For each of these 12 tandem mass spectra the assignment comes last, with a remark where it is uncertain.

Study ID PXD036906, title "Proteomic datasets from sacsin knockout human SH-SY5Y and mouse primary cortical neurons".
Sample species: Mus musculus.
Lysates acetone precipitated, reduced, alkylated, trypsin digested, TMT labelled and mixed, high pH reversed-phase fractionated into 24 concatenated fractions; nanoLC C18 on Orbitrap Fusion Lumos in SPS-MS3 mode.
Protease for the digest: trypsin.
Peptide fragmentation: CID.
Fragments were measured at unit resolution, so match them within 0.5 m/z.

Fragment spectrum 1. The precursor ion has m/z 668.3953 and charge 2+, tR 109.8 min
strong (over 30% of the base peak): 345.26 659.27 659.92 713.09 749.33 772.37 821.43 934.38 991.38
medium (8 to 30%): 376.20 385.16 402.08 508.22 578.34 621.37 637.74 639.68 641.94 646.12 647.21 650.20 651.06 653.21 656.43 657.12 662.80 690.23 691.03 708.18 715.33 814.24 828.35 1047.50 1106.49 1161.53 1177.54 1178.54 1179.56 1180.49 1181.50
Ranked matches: {"(tmt)-DYLSLILNR": "99%"}
Theoretical neutral mass: 1334.7761 Da
Intensity explained: 46%
Organism: Bos taurus
Measured neutral mass: 1334.776 Da
Annotation: [(402.08, "y3"), (715.33, "y6"), (828.35, "y7"), (991.38, "y8"), (345.26, "b1"), (508.22, "b2"), (621.37, "b3"), (708.18, "b4"), (821.43, "b5"), (934.38, "b6"), (1047.50, "b7"), (1161.53, "b8"), (385.16, "y3-NH3"), (690.23, "b4-H2O"), (659.27, "precursor-H2O(2+)")]

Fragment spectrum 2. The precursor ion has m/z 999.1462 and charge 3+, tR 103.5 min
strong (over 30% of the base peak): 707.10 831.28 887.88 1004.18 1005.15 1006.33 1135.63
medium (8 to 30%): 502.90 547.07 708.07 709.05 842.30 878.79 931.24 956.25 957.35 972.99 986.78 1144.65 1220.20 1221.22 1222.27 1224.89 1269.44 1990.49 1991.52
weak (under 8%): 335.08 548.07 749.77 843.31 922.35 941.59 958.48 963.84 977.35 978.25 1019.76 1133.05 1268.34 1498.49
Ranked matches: {"(tmt)-IEVGDVNPSQTQYISEPSLC(cam)PDC(cam)R picked at isotope +2": "55%", "(tmt)-IEVGDVN(deam)PSQTQYISEPSLC(cam)PDC(cam)R picked at isotope +1": "25%", "(tmt)-IEVGDVNPSQ(deam)TQYISEPSLC(cam)PDC(cam)R picked at isotope +1": "5%"}
Organism: Mus musculus
Measured neutral mass: 2994.417 Da (M+2 peak)
Annotation under the best match: [(335.08, "y2"), (547.07, "y4"), (707.10, "y5"), (1004.18, "y8"), (502.90, "y8(2+)"), (1220.20, "y10"), (1019.76, "y17(2+)"), (842.30, "b6"), (956.25, "b7"), (1268.34, "b10"), (749.77, "b12(2+)"), (831.28, "b13(2+)"), (887.88, "b14(2+)"), (931.24, "b15(2+)"), (878.79, "b14-H2O(2+) or b14-NH3(2+)"), (986.78, "b16-H2O(2+) or b16-NH3(2+)"), (548.07, "y4 iso1"), (708.07, "y5 iso1"), (843.31, "b6 iso1")]

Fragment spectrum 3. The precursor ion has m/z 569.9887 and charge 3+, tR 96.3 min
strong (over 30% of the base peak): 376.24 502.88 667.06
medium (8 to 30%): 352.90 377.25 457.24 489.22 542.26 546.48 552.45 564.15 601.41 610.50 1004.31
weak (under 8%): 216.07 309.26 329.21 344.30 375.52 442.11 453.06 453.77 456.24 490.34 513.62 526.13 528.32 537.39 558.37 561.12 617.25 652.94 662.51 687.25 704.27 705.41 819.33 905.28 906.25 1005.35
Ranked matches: {"(tmt)-FW(diox)YFVSQLK(tmt)": "85%"}
Theoretical neutral mass: 1706.9438 Da
Intensity explained: 81%
Organism: Mus musculus
Measured neutral mass: 1706.944 Da
Annotation: [(376.24, "y1"), (489.22, "y2"), (617.25, "y3"), (309.26, "y3(2+)"), (704.27, "y4"), (352.90, "y4(2+)"), (905.28, "b4"), (453.06, "b4(2+)"), (1004.31, "b5"), (502.88, "b5(2+)"), (546.48, "b6(2+)"), (610.50, "b7(2+)"), (667.06, "b8(2+)"), (687.25, "y4-NH3"), (601.41, "b7-H2O(2+)"), (564.15, "precursor-H2O(3+)"), (377.25, "y1 iso1"), (490.34, "y2 iso1"), (705.41, "y4 iso1"), (906.25, "b4 iso1"), (1005.35, "b5 iso1")]

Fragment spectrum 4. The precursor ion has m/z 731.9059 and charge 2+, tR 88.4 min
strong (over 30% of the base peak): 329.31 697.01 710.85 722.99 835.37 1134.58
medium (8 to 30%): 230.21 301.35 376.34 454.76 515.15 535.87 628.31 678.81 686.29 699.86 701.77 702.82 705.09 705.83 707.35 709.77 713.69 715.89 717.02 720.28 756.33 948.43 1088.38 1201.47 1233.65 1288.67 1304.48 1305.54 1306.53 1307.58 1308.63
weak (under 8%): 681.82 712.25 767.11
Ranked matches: {"(tmt)-VWLQC(cam)TAISR": "99%"}
Theoretical neutral mass: 1461.7965 Da
Intensity explained: 52%
Organism: Mus musculus
Measured neutral mass: 1461.797 Da
Annotation: [(707.35, "y6"), (835.37, "y7"), (948.43, "y8"), (1134.58, "y9"), (329.31, "b1"), (515.15, "b2"), (628.31, "b3"), (756.33, "b4"), (1088.38, "b7"), (1201.47, "b8"), (1288.67, "b9"), (301.35, "a1"), (722.99, "precursor-H2O(2+)")]

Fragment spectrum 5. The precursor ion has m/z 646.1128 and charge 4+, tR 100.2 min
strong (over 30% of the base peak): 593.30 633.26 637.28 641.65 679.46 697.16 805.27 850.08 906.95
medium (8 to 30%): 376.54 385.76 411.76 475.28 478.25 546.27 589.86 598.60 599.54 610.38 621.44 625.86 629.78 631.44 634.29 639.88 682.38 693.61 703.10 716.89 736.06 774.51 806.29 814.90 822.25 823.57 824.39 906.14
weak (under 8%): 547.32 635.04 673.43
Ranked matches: {"(tmt)-LFNW(diox)IVDHVNQALHSAVK(tmt)": "85%"}
Theoretical neutral mass: 2580.4218 Da
Intensity explained: 50%
Organism: Mus musculus
Measured neutral mass: 2580.422 Da
Annotation: [(475.28, "y2"), (546.27, "y3"), (633.26, "y4"), (385.76, "y5(2+)"), (716.89, "y11(2+)"), (774.51, "y12(2+)"), (824.39, "y13(2+)"), (822.25, "b4"), (693.61, "b9(2+)"), (850.08, "b12(2+)"), (906.95, "b13(2+)"), (679.46, "b15(3+)"), (673.43, "b15-H2O(3+)"), (805.27, "b4-NH3 or b11-H2O(2+)"), (814.90, "b11(2+) or y13-H2O(2+)"), (641.65, "precursor-H2O(4+)"), (547.32, "y3 iso1"), (634.29, "y4 iso1")]

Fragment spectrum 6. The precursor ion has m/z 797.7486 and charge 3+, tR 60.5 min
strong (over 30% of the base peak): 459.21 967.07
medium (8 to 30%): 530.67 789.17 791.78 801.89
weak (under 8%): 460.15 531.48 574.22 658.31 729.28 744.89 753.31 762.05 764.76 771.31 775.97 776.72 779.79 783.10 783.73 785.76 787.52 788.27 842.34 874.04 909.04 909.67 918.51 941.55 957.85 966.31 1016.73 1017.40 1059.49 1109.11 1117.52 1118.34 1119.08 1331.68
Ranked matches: {"(tmt)-ESLVALVSTSDRDSGAN(deam)GQVR": "98%"}
Theoretical neutral mass: 2390.2240 Da
Intensity explained: 74%
Organism: Mus musculus
Measured neutral mass: 2390.224 Da
Annotation: [(459.21, "y4"), (574.22, "y5"), (789.17, "y8"), (530.67, "y10(2+)"), (658.31, "b4"), (729.28, "b5"), (842.34, "b6"), (941.55, "b7"), (1331.68, "b11"), (801.89, "b13(2+)"), (874.04, "b15(2+)"), (909.67, "b16(2+)"), (967.07, "b17(2+)"), (1059.49, "b19(2+)"), (1109.11, "b20(2+)"), (771.31, "y8-H2O"), (791.78, "precursor-H2O(3+)"), (460.15, "y4 iso1")]

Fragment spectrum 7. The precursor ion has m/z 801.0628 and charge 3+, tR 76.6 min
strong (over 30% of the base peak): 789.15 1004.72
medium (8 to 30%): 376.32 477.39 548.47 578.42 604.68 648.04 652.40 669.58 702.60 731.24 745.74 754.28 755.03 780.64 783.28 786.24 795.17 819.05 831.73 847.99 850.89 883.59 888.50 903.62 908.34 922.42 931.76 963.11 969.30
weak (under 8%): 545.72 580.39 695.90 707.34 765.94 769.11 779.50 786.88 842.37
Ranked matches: {"(tmt)-SEN(-nh3)GLEFTSSGSANTETTK(tmt)": "35%"}
Measured neutral mass: 2400.167 Da
Annotation: [(376.32, "y1"), (477.39, "y2"), (578.42, "y3"), (922.42, "y6"), (780.64, "y13(2+)"), (842.37, "b6"), (847.99, "b15(2+)"), (963.11, "b17(2+)"), (580.39, "b9-H2O(2+)"), (652.40, "b11-H2O(2+)"), (695.90, "b12-H2O(2+)"), (903.62, "b16-H2O(2+)"), (1004.72, "b18-H2O(2+)"), (795.17, "precursor-H2O(3+)")]

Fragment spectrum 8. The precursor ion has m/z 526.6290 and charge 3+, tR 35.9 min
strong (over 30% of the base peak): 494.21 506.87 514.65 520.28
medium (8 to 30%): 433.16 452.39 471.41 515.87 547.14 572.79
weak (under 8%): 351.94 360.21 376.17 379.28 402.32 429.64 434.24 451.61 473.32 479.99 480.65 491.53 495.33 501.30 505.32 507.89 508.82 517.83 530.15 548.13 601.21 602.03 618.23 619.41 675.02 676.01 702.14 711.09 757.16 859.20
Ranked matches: {"(tmt)-GQGDVATTANGK(tmt) picked at isotope +1": "99%"}
Theoretical neutral mass: 1575.8622 Da
Intensity explained: 41%
Measured neutral mass: 1576.865 Da (M+1 peak)
Annotation: [(376.17, "y1"), (433.16, "y2"), (547.14, "y3"), (618.23, "y4"), (757.16, "b6"), (471.41, "b8-H2O(2+)"), (506.87, "b9-H2O(2+)"), (572.79, "b10(2+) or y10-H2O(2+)"), (520.28, "precursor-H2O(3+)"), (434.24, "y2 iso1"), (548.13, "y3 iso1")]

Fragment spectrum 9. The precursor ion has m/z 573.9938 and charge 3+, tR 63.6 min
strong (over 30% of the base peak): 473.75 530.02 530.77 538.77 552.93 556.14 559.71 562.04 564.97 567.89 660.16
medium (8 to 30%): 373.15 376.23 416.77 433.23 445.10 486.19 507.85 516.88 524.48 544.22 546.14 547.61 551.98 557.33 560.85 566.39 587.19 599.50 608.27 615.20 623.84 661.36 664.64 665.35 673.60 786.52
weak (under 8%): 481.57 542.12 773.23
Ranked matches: {"(tmt)-TPYIQNLSSLPTR picked at isotope +1": "99%"}
Theoretical neutral mass: 1717.9566 Da
Intensity explained: 29%
Organism: Mus musculus
Measured neutral mass: 1718.960 Da (M+1 peak)
Annotation: [(373.15, "y3"), (486.19, "y4"), (660.16, "y6"), (564.97, "y10(2+)"), (473.75, "b6(2+)"), (530.77, "b7(2+)"), (567.89, "precursor-H2O(3+)"), (661.36, "y6 iso1")]

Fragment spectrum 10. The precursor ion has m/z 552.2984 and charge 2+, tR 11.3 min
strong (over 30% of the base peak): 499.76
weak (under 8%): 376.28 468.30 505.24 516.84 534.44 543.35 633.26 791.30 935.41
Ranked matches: {"APGSGTQEK(tmt)": "90%"}
Theoretical neutral mass: 1102.5821 Da
Intensity explained: 15%
Organism: Mus musculus
Measured neutral mass: 1102.582 Da
Annotation: [(376.28, "y1"), (505.24, "y2"), (633.26, "y3"), (516.84, "y8(2+)"), (543.35, "precursor-H2O(2+)")]

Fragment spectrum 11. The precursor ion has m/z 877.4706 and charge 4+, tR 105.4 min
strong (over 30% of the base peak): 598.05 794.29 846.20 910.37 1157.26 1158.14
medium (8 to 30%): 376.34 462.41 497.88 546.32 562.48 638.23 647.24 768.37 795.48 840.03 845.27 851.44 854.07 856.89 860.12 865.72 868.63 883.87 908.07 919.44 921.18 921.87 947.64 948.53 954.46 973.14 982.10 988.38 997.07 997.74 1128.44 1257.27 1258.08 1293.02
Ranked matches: {"(tmt)-QFAPIHAEAPEFIEMSVEQEILVTGIK(tmt), carrying a sodium ion in place of a proton (+21.982 Da) at an undetermined site": "40%"}
Measured neutral mass: 3505.853 Da
Annotation: [(376.34, "y1"), (546.32, "y3"), (647.24, "y4"), (1157.26, "y18(2+)"), (1257.27, "y20(2+)"), (1293.02, "y21(2+)"), (908.07, "y22(3+)"), (462.41, "b6(2+)"), (497.88, "b7(2+)"), (598.05, "b9(2+)"), (1128.44, "b18(2+)"), (768.37, "b5-H2O"), (562.48, "b8(2+) or y8(2+)")]

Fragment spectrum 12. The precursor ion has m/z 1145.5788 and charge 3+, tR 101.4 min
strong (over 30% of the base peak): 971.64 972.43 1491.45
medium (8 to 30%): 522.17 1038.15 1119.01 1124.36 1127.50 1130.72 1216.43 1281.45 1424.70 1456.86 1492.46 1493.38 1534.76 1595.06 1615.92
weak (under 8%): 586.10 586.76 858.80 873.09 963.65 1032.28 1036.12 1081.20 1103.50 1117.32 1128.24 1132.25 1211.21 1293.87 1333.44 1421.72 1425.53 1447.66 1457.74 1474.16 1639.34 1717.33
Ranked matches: {"(tmt)-LQDEGTPFQMDPETGLITVREPLDFEAR picked at isotope +1": "90%"}
Theoretical neutral mass: 3432.7074 Da
Intensity explained: 55%
Organism: Mus musculus
Measured neutral mass: 3433.715 Da (M+1 peak)
Annotation: [(522.17, "y4"), (1132.25, "y9"), (1615.92, "y14"), (858.80, "y15(2+)"), (972.43, "y17(2+)"), (1281.45, "y22(2+)"), (1424.70, "y25(2+)"), (586.10, "b3"), (1117.32, "b8"), (1491.45, "b11"), (1293.87, "b21(2+)"), (1456.86, "b24(2+)"), (1595.06, "b26(2+)"), (1333.44, "b22-H2O(2+)"), (1447.66, "b24-H2O(2+)"), (1492.46, "b11 iso1")]